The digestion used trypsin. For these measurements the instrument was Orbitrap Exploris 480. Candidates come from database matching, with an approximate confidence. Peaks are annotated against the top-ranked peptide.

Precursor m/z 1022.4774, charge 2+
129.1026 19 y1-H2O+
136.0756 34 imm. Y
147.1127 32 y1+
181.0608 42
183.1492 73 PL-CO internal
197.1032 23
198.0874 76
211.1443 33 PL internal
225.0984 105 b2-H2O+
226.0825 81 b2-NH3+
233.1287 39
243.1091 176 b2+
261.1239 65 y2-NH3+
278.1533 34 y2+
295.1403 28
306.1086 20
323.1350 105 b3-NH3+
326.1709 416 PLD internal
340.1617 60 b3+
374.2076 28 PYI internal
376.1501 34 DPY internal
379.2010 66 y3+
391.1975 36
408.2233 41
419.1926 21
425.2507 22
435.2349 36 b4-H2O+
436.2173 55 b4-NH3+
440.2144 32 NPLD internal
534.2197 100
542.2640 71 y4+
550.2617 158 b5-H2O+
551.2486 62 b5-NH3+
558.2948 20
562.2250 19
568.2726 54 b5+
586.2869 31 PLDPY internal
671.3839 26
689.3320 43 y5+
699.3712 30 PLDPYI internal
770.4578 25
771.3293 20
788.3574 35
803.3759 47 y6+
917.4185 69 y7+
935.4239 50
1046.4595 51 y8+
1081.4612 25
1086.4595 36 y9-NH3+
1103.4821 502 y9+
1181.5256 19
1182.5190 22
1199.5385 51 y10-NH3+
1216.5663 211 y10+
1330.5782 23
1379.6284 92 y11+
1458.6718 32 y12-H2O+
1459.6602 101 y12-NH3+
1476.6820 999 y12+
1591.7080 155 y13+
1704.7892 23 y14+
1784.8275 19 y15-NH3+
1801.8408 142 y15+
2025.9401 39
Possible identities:
1) QNPLDPYIGENNFYTMK | firm, 99%
Modified residues: none
Monoisotopic mass: 2042.9408 Da
Precursor error: -0.3 ppm
Matched intensity: 85%
Bonds covered: 15 of 16
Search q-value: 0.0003
Measured neutral mass: 2042.940 Da